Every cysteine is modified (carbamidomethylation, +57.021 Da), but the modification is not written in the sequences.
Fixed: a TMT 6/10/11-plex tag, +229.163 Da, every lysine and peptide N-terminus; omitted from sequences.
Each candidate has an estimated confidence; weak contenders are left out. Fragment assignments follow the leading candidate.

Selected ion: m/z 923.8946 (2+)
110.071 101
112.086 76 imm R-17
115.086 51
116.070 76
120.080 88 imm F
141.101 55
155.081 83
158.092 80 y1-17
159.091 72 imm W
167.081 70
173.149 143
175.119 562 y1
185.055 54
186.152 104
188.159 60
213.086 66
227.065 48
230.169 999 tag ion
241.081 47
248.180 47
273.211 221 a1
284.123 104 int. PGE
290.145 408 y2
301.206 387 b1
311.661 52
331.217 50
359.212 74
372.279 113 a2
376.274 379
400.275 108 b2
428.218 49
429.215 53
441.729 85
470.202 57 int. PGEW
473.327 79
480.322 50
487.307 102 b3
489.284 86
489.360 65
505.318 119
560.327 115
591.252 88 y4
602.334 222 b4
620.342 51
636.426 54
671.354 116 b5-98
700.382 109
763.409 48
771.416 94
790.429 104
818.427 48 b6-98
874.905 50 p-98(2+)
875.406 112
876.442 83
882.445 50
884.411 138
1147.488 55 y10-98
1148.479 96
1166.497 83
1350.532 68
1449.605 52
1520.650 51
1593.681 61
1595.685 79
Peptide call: AVSDS(ph)FGPGEWDDR
Match confidence: high
Chemical formula: C74[13C]4H113N19[15N]O30P; Error: -1.5 ppm; Explained intensity: 52%; Protein: Protein lifeguard 3 (TMBIM1, Q969X1); Position in protein: 79-92; Organism: Homo sapiens; Observed mass: 1845.775 Da; Order not fixed by the main ion series: S5-E10, W11-D12

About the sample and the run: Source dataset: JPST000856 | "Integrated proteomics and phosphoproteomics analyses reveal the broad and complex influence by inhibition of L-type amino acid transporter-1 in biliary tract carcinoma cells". The sample is from Homo sapiens. Conditions of this sample: strain: HuCCT1; material: biliary tract cancer cells; extract: IMAC phosphopeptide enrichment. Proteolysis was carried out with trypsin. Instrument: Q Exactive.